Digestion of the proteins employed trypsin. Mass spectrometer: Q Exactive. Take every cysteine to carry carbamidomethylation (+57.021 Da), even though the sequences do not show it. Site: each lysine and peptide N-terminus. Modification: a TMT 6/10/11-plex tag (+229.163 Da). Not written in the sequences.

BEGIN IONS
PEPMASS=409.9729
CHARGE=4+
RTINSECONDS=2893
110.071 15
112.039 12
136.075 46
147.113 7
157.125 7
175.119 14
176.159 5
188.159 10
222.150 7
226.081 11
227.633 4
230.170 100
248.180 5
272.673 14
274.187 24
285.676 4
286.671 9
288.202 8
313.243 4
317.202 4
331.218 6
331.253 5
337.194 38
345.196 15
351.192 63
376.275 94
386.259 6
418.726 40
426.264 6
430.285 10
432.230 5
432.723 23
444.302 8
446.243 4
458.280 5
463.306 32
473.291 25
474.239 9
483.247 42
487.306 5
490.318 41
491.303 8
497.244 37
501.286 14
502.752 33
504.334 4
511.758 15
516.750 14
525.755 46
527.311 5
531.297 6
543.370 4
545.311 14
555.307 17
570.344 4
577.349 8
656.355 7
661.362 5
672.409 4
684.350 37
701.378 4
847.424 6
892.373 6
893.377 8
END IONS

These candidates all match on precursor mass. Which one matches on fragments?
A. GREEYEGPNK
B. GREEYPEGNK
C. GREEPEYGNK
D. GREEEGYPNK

A fits best.

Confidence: 0.99
What each peak is:
136.08,Y immonium
222.15,b2++
230.17,tag ion
285.68,y3-NH3++
286.67,b3++
351.19,b4++
376.28,y1
426.26,b2-NH3
432.72,b5++
473.29,y2-NH3
490.32,y2
497.24,b6++
516.75,b7-H2O++
525.76,b7++
555.31,b3-NH3
570.34,y3-NH3
684.35,b4-NH3
701.38,b4